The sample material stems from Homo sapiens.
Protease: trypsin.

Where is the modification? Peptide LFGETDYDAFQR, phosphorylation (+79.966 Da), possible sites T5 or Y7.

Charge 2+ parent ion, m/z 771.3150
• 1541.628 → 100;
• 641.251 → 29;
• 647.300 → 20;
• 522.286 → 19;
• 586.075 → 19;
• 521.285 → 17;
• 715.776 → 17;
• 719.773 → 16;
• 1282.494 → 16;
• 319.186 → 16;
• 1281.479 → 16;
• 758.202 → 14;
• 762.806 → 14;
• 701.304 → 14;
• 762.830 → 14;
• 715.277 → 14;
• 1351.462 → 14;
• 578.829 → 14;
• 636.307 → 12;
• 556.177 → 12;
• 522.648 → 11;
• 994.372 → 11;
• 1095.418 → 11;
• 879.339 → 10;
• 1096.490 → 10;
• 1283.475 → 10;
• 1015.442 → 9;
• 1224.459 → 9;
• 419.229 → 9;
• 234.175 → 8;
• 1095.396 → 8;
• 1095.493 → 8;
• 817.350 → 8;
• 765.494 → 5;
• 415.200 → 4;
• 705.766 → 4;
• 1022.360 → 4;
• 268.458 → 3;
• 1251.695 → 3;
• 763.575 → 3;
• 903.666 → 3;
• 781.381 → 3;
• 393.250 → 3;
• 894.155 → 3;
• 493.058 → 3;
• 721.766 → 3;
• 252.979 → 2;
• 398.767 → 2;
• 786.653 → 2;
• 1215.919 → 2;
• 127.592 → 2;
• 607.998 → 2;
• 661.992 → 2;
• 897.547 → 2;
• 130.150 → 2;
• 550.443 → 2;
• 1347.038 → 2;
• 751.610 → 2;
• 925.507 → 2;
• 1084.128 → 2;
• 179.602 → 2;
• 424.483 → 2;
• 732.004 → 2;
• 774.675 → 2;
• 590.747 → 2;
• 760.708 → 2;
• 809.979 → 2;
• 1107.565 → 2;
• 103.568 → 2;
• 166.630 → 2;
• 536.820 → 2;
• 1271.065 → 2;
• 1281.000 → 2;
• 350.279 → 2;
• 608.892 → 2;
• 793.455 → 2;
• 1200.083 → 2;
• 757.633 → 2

The position is Y7, as in LFGETDY(ph)DAFQR. Compatible with y6 at 879.339 and y7 at 994.372: Y7. Not compatible: T5.

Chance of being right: 0.99
Assignments: precursor 1541.63; y10^2 641.25; y4 521.29; y10 13C 1282.49; y10 1281.48; precursor-NH3^2 762.81; y5 636.31; y7 994.37; y8 1095.42; y6 879.34; y9 1224.46; y11-H2O^2 705.77